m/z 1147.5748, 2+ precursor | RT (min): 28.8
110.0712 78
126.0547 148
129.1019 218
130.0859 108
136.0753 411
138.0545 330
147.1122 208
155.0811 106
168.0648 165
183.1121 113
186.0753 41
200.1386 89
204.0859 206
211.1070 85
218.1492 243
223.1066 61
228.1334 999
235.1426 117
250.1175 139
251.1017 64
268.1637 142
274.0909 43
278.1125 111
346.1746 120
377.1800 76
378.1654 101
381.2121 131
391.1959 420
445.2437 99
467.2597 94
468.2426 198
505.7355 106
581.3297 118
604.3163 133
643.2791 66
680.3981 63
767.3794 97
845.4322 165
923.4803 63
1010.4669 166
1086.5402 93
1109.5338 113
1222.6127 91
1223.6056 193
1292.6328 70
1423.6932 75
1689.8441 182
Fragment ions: b2 228.13 | b3 391.20 | imm. Y 136.08 | y2 218.15 | y1-H2O 129.10 | y1 147.11 | y4 468.24 | y10 1223.61 | y15 1689.84 | y15(2+) 845.43 | internal PGL 268.16 | internal NY-CO 250.12 | internal PGLAQH 604.32 | y3 381.21 | y5 581.33 | internal NY 278.11 | y1-NH3 130.09 | internal PG 155.08 | internal YVD 378.17 | internal PGLAQ 467.26 | y9 1086.54 | a2 200.14 | b2-NH3 211.11 | imm. H 110.07 | internal NYV 377.18 | internal SY 251.10 | y6 680.40 | y8 923.48 | internal SY-CO 223.11
Proposed sequence: INYVDPGLAQHYQDVLSYAK
ID confidence: 99%
Mods: none | Error: -1.2 ppm | Backbone bonds with an ion: 12 of 19

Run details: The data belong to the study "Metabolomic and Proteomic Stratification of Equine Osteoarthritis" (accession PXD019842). The origin of the sample is Equus caballus. Conditions of this sample: material: synovial fluid; extract: ProteoMiner depleted. Protein cleavage by trypsin. MS/MS acquired on Q Exactive.